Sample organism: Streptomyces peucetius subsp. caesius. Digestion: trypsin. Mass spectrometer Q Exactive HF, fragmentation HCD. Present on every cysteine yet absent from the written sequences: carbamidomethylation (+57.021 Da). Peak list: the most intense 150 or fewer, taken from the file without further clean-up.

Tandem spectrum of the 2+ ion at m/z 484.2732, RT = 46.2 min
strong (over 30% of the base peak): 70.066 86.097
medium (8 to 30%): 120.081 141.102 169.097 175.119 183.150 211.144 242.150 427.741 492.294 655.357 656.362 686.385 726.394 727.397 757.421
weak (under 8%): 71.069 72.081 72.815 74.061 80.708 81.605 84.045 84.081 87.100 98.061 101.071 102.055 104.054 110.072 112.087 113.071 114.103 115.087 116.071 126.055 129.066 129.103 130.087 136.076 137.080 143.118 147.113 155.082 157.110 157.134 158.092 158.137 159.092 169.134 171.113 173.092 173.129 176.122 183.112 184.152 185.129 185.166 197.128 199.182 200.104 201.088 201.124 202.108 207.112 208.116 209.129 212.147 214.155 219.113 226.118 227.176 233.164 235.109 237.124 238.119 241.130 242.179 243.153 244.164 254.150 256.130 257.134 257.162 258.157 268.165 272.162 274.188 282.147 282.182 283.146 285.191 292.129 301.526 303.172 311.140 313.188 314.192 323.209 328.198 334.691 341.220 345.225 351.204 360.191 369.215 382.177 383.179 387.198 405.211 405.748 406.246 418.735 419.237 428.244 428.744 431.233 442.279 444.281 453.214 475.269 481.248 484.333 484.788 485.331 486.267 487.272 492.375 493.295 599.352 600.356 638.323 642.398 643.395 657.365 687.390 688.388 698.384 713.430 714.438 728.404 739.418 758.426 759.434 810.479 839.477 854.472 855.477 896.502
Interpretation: AGLAYFAVR (prob. 99%)
Modifications: none; Chemical formula: C46H70N12O11; Theoretical neutral mass: 966.5287 Da; Error: +3.2 ppm; Backbone bonds with an ion: 8 of 8; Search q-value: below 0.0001; Measured neutral mass: 966.532 Da
Ion assignments:
86.097: imm. L/I
655.357: y5
242.150: b3
726.394: y6
492.294: y4
175.119: y1
727.397: y6+i
656.362: y5+i
120.081: imm. F
136.076: imm. Y
345.225: y3
157.134: internal LA-28
143.118: internal GL-28
72.081: imm. V
87.100: imm. L/I+i
171.113: internal GL
493.295: y4+i
313.188: b4
285.191: a4
129.066: b2
382.177: internal AYF
185.129: internal LA
207.112: internal AY-28
101.071: a2
257.162: y2-17
274.188: y2
158.092: y1-17
328.198: y3-17
235.109: internal AY
214.155: a3
475.269: parent-18(2+)
112.087: imm. R-17
243.153: b3+i
311.140: internal YF
453.214: internal AYFA
283.146: internal YF-28
657.365: y5+2i
839.477: y7
728.404: y6+2i
176.122: y1+i
383.179: internal AYF+i
157.110: y1-18
896.502: y8
219.113: internal FA
314.192: b4+i
405.211: internal GLAY
137.080: imm. Y+i
208.116: internal AY-28+i
158.137: internal LA-28+i
481.248: internal YFAV